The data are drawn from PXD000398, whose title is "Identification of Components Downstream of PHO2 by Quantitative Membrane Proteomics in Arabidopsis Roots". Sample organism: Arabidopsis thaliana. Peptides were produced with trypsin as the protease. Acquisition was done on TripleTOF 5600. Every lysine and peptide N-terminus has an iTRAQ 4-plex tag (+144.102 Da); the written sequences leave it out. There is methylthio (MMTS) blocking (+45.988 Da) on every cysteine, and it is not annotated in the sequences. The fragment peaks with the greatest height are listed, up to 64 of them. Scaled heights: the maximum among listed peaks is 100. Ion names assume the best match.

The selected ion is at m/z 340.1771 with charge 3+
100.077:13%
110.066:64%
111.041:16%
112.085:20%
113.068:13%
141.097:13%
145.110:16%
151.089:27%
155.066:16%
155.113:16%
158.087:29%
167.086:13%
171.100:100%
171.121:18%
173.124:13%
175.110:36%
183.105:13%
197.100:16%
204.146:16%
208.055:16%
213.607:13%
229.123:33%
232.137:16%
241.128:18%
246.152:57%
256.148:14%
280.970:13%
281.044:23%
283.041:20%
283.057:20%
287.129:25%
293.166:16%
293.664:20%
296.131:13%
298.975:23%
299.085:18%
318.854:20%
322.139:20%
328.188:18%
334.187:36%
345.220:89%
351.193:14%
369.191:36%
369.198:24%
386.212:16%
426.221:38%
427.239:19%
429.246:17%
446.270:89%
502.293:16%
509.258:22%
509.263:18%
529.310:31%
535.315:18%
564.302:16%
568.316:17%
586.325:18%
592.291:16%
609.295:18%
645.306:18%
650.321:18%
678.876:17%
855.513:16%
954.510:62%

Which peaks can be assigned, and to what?
112.085 -> immonium R-NH3; 204.146 -> a1; 229.123 -> y2-NH3; 232.137 -> b1; 246.152 -> y2; 287.129 -> b4(2+); 328.188 -> y3-NH3; 345.220 -> y3; 351.193 -> b2-H2O; 369.198 -> b2; 426.221 -> b3; 429.246 -> y4-NH3; 446.270 -> y4; 586.325 -> y6-CH4SO; 650.321 -> y6

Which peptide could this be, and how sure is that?
SHGM[Oxidation]TVAR 0.98

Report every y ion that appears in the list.
y2, y3, y4 and y6.

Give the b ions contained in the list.
b1, b2, b3 and b4.